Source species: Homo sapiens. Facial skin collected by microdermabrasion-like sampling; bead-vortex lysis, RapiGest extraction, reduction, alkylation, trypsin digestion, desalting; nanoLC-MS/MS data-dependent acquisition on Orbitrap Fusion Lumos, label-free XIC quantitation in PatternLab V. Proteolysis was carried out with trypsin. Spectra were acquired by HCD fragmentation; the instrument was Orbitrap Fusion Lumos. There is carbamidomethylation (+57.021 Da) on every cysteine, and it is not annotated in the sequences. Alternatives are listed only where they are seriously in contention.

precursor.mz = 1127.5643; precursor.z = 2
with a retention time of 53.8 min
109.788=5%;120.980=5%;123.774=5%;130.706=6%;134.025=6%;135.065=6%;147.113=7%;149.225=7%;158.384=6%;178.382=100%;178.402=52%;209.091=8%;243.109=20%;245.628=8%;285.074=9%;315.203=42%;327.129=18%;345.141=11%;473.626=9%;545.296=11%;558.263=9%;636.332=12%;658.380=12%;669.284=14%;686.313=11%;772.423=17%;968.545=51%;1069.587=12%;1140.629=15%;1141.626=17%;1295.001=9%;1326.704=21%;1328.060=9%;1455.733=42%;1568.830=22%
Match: ADGTVNQIEGEATPVNLTEPAK
Probability correct: 0.99
Modifications: none | Matched intensity: 57% | Protein's organism: Homo sapiens | Neutral mass: 2253.114 Da | Stretches of unproven order: A1-T4, V5-N6, G10-E11, P14-V15, T18-E19, P20-A21
Peak identities:
m/z 147.113: y_1
m/z 315.203: y_3
m/z 545.296: y_5
m/z 658.380: y_6
m/z 772.423: y_7
m/z 968.545: y_9
m/z 1069.587: y_10
m/z 1140.629: y_11
m/z 1326.704: y_13
m/z 1455.733: y_14
m/z 1568.830: y_15
m/z 345.141: b_4
m/z 558.263: b_6
m/z 686.313: b_7
m/z 327.129: b_4-H2O
m/z 669.284: b_7-NH3
m/z 243.109: internal-NQ
m/z 1141.626: y_11+i